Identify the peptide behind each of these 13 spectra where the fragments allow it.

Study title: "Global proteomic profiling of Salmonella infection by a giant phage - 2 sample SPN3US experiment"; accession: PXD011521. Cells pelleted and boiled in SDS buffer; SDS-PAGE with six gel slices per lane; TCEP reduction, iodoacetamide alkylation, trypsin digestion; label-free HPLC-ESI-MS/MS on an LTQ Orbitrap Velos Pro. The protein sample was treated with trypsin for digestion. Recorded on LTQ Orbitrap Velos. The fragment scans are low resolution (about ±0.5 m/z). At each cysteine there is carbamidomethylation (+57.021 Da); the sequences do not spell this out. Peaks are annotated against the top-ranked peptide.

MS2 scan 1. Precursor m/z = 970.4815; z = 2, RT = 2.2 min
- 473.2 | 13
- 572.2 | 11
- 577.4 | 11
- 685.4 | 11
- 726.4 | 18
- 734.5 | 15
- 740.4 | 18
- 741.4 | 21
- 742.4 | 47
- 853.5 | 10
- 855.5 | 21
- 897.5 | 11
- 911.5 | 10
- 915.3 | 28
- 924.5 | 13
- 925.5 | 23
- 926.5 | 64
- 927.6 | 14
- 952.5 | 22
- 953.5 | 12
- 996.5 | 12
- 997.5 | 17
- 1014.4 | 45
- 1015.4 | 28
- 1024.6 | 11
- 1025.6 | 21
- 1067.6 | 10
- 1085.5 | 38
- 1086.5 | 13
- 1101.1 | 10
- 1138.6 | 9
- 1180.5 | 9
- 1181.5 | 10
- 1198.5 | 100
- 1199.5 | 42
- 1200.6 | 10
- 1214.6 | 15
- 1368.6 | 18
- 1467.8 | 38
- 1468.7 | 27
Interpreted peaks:
741.4  y6
1014.4  y9 +SEG
1085.5  y10 +A
1199.5  y11 +N
740.4  b8
925.5  b10 +NA
1198.5  b13 +SEG
996.5  y9-18
997.5  y9-17
1067.6  y10-18
734.5  y14-18(2+)
1180.5  b13-18
1181.5  b13-17 or y11-18
1015.4  y9 isotope
1086.5  y10 isotope
1200.6  y11 isotope
Peptide: AIPDGTGKNASEGSHLQEK at M+1 [leaning]; or AIPDGTGKN(deam)ASEGSHLQEK [doubtful]
Observed mass: 1938.948 Da (M+1 peak)

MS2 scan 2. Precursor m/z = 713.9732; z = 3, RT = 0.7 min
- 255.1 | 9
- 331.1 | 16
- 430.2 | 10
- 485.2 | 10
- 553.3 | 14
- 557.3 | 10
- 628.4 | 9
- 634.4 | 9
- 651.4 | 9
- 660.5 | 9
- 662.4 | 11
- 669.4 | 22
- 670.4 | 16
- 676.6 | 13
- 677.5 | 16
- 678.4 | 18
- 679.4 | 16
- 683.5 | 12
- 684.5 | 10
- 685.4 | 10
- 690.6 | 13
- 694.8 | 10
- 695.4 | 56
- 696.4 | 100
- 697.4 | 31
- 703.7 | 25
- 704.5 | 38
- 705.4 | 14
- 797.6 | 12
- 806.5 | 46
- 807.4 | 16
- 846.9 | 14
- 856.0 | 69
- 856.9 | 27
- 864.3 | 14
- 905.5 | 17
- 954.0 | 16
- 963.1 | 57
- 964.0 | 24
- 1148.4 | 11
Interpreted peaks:
662.4  y6
676.6  y12(2+)
806.5  y14(2+) +CV
856.0  y15(2+) +V
905.5  y16(2+) +V
963.1  y17(2+) +D
331.1  b3 +SQD
430.2  b4 +V
704.5  b12(2+)
557.3  y5-18
797.6  y14-18(2+)
846.9  y15-18(2+)
954.0  y17-18(2+)
695.4  b12-18(2+)
Peptide: SQDVVCVDDHN(deam)HASAPMTR [leaning]
Observed mass: 2138.898 Da

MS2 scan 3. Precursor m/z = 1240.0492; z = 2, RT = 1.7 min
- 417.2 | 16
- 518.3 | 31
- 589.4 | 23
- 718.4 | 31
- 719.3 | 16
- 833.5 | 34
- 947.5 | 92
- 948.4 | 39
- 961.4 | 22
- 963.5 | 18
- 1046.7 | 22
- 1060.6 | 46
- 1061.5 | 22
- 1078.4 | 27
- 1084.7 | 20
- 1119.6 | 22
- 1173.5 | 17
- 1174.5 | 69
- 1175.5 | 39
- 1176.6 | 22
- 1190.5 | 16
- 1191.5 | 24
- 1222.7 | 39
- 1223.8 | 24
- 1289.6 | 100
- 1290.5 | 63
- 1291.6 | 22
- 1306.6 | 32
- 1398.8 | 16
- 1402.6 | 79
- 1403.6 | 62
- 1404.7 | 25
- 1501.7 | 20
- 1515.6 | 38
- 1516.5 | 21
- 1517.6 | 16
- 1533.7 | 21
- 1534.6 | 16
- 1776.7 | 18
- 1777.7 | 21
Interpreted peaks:
417.2  y3 +IER
1173.5  y10
1078.4  b9
1191.5  b10 +L
1306.6  b11 +D
1533.7  b13 +NI
961.4  b8-18
1060.6  b9-18
1402.6  b12-18
1515.6  b13-18
1061.5  b9-18 isotope
1403.6  b12-18 isotope
1516.5  b13-18 isotope
1534.6  b13 isotope
Peptide: ELAGWM(ox)CDVLDNIN(deam)DEAVIER [tentative]; or ELAGWM(ox)CDVLDN(deam)INDEAVIER [doubtful]; or ELAGW(ox)MCDVLDN(deam)INDEAVIER [doubtful]
Observed mass: 2478.084 Da

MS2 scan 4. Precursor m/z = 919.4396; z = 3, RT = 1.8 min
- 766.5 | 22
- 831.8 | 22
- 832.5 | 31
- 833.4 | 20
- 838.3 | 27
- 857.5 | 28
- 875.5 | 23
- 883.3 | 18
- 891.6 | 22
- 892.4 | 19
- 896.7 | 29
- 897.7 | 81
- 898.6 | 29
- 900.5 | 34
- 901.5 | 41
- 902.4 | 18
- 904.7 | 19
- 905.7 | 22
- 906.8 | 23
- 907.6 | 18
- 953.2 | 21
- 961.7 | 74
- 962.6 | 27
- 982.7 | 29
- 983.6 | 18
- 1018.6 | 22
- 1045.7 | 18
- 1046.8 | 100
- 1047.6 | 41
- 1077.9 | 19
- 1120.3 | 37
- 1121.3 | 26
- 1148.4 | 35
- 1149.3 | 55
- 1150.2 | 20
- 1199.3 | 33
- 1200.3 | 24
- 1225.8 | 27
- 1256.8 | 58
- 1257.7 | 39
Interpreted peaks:
857.5  y6
831.8  y13(2+)
897.7  y14(2+) +M
961.7  y15(2+) +Q
1046.8  y17(2+) +GL
1120.3  y18(2+) +M(ox)
1148.4  y19(2+) +G
1199.3  y20(2+) +T
1256.8  y21(2+) +D
838.3  y21(3+)
Peptide: LEDTGM(ox)GLQMQEYAVSQVLHWFR at M+2 [fairly confident]
Modified residues: oxidation on M6 | Intensity explained: 39% | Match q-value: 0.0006 | Observed mass: 2755.297 Da (M+2 peak)

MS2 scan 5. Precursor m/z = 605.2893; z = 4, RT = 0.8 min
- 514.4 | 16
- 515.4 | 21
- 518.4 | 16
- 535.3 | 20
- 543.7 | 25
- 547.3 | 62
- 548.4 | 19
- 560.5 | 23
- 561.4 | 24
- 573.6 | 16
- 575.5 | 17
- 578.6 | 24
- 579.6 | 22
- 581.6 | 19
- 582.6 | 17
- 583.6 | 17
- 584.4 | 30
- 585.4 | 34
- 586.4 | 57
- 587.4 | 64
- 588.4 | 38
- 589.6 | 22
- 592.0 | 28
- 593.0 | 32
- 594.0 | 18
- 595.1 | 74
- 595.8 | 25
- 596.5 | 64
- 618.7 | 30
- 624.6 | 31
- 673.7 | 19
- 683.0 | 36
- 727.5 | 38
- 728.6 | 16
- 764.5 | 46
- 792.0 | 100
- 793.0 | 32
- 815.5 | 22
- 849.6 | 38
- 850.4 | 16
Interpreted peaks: no assignments
Peptide: no reliable match
Observed mass: 2417.128 Da

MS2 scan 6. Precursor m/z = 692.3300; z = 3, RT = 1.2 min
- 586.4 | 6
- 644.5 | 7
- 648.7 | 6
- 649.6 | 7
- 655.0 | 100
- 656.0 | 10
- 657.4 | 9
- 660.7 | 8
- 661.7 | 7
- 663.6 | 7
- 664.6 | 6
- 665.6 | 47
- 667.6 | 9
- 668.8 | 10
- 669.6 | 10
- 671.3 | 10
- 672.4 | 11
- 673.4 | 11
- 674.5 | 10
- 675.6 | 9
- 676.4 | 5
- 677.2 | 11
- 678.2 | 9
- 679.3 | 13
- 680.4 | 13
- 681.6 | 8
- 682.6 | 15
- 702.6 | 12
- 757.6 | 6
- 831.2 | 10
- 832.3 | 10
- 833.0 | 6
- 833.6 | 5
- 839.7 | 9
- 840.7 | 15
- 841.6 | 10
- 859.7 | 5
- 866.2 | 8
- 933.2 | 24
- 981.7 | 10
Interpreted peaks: no assignments
Peptide: unassigned
Observed mass: 2073.968 Da

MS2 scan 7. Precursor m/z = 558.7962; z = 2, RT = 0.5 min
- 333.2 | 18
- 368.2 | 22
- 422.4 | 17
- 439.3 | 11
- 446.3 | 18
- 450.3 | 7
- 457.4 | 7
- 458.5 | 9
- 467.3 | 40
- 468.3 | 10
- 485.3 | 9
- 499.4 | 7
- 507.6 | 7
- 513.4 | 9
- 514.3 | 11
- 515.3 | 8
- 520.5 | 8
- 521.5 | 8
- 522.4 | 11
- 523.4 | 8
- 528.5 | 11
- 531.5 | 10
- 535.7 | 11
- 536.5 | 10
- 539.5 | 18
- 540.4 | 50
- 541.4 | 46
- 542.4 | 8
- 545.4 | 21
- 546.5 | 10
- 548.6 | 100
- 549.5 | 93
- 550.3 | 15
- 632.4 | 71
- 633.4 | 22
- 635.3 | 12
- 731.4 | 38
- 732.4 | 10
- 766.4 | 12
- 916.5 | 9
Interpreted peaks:
333.2  y3 +DAK
446.3  y4 +I
545.4  y5 +V
632.4  y6 +S
731.4  y7 +V
916.5  y9 +GQ
485.3  b5
368.2  b4-18
467.3  b5-18
766.4  b8-18
546.5  y5 isotope
633.4  y6 isotope
732.4  y7 isotope
Peptide: Q(deam)AGQVSVIDAK [confident]
Modified residues: deamidation on Q1 | Intensity explained: 37% | Observed mass: 1115.578 Da

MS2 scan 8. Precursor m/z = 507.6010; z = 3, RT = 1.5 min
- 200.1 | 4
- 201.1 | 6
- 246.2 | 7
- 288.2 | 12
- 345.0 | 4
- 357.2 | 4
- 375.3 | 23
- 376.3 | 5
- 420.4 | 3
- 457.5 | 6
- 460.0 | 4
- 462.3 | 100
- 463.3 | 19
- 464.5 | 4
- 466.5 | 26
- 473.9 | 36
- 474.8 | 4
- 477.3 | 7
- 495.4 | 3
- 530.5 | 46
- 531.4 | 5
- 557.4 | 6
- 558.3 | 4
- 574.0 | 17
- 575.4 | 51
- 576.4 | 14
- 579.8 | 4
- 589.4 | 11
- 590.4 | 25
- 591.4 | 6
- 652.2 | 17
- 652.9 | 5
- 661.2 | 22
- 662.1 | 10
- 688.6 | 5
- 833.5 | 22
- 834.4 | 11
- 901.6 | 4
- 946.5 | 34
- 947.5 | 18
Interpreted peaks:
246.2  y2 +AR
375.3  y3 +E
462.3  y4 +S
575.4  y5 +L
288.2  y5(2+)
688.6  y6 +L
345.0  y6(2+)
466.5  y8(2+) +DQ
661.2  y11(2+) +YLI
201.1  b2 +AQ(deam)
477.3  b4 +YL
590.4  b5 +I
833.5  b7 +DQ
946.5  b8 +L
473.9  b8(2+)
530.5  b9(2+) +L
574.0  b10(2+) +S
357.2  y3-18
557.4  y5-18
376.3  y3 isotope
463.3  y4 isotope
576.4  y5 isotope
591.4  b5 isotope
834.4  b7 isotope
947.5  b8 isotope
Peptide: AQ(deam)YLIDQLLSEAR [tentative]; or AQYLIDQ(deam)LLSEAR [doubtful]
Observed mass: 1519.781 Da

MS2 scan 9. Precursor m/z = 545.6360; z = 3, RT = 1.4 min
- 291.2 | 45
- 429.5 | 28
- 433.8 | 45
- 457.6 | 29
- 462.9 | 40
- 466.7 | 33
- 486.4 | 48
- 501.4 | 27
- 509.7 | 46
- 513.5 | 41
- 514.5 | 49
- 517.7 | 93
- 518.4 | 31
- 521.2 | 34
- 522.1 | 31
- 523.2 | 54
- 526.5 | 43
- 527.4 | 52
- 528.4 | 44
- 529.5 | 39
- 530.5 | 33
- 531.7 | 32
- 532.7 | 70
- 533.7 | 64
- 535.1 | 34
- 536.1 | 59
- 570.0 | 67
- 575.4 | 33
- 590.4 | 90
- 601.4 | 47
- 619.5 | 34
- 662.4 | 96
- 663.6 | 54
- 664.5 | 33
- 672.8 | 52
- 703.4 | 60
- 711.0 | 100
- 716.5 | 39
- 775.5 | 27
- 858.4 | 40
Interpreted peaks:
291.2  y3 +SGK
590.4  y6 +N(deam)AL
703.4  y7 +L
433.8  y8(2+) +Y
517.7  y10(2+) +PA
711.0  y14(2+)
601.4  b6
466.7  b9(2+) +PAY
523.2  b10(2+) +L
672.8  b13(2+) +N(deam)AL
716.5  b14(2+) +S
Peptide: TLTATLPAYLN(deam)ALSGK [fairly confident]
Modified residues: deamidation on N11 | Intensity explained: 34% | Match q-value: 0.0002 | Observed mass: 1633.886 Da

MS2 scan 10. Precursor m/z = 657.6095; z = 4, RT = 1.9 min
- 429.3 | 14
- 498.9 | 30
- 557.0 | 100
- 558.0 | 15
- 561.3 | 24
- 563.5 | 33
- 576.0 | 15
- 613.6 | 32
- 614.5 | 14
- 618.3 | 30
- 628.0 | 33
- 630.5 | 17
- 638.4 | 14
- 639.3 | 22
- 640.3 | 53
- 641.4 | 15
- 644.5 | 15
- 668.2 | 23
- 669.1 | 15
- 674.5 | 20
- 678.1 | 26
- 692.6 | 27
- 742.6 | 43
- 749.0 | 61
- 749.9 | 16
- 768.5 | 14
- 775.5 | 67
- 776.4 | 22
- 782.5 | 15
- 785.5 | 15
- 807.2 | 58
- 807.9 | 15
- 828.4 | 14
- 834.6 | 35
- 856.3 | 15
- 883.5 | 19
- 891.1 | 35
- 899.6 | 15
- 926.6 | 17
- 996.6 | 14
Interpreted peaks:
561.3  y5
674.5  y6 +L
775.5  y7 +T
883.5  b8
996.6  b9 +L
498.9  b9(2+)
563.5  b10(2+) +E
628.0  b11(2+) +E
692.6  b12(2+) +E
749.0  b13(2+) +L
834.6  b15(2+) +GN
891.1  b16(2+) +L
926.6  b17(2+) +A
828.4  y8-18
638.4  b6-17
768.5  b14-18(2+)
776.4  y7 isotope
Peptide: LKANEVDLLEEELGNLATLTDVVK at M+1 [fairly confident]
Modified residues: none | Intensity explained: 44% | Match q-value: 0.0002 | Observed mass: 2626.409 Da (M+1 peak)

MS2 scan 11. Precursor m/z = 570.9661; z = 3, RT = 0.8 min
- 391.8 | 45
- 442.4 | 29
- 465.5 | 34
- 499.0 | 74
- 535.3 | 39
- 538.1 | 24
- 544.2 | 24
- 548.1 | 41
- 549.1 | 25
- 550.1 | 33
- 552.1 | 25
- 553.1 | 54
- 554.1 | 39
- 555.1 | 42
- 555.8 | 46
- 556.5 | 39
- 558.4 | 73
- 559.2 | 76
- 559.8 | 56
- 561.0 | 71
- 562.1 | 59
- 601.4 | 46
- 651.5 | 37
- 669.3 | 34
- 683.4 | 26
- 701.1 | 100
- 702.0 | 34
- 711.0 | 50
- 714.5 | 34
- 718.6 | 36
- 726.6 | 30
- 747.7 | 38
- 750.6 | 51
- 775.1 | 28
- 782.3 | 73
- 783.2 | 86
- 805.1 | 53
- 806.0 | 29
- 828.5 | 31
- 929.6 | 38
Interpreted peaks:
601.4  y5
714.5  y6 +L
828.5  y7 +N
929.6  y8 +T
465.5  y8(2+)
711.0  y12(2+)
683.4  b5
782.3  b6 +V
391.8  b6(2+)
442.4  b7(2+) +T
555.8  b9(2+) +NL
726.6  b12(2+) +NNL
783.2  b13(2+) +I
Peptide: HH(ox)QTYVTNLNNLIK [doubtful]; or H(ox)HQTYVTNLNNLIK [doubtful]
Observed mass: 1709.876 Da

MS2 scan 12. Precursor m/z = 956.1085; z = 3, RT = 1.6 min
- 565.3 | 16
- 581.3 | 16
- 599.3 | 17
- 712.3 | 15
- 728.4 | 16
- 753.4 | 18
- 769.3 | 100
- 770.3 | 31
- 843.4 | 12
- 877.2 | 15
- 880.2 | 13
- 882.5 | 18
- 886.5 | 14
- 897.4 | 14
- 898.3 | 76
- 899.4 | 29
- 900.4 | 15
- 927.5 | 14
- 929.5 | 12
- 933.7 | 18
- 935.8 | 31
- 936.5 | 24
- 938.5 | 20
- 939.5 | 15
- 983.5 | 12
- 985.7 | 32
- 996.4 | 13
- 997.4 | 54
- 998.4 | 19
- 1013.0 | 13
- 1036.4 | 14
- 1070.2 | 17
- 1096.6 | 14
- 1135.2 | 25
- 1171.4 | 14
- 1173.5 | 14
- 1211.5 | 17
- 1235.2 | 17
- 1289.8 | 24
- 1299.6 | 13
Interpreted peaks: no assignments
Peptide: no reliable match
Observed mass: 2865.304 Da

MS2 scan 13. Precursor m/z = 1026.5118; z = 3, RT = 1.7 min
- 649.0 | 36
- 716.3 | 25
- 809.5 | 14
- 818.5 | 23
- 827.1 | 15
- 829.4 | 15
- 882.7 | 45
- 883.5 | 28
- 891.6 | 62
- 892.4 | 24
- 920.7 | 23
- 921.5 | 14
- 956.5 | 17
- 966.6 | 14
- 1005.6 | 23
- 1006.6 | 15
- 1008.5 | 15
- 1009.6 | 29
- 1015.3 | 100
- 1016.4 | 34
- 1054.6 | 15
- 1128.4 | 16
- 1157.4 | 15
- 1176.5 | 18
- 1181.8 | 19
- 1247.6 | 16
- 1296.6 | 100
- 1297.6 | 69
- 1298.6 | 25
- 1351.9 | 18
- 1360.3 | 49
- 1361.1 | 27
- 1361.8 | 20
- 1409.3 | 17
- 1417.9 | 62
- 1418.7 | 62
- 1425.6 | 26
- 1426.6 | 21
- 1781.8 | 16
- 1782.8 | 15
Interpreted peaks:
716.3  y6
829.4  y7 +I
1015.3  y9 +GE
1128.4  y10 +I
1296.6  y12 +PA
649.0  y12(2+)
1425.6  y13 +Q(deam)
1176.5  b11
1247.6  b12 +A
827.1  b16(2+)
1781.8  b17 +Q(deam)
891.6  b17(2+)
1181.8  b23(2+)
1360.3  b26(2+) +DEL
1417.9  b27(2+) +D
966.6  b19-18(2+)
1016.4  y9 isotope
1297.6  y12 isotope
1426.6  y13 isotope
1782.8  b17 isotope
Peptide: HPLAVSTLDELANGSFQ(deam)PAIGEIDELDPK [leaning]; or HPLAVSTLDELAN(deam)GSFQPAIGEIDELDPK [doubtful]
Observed mass: 3076.514 Da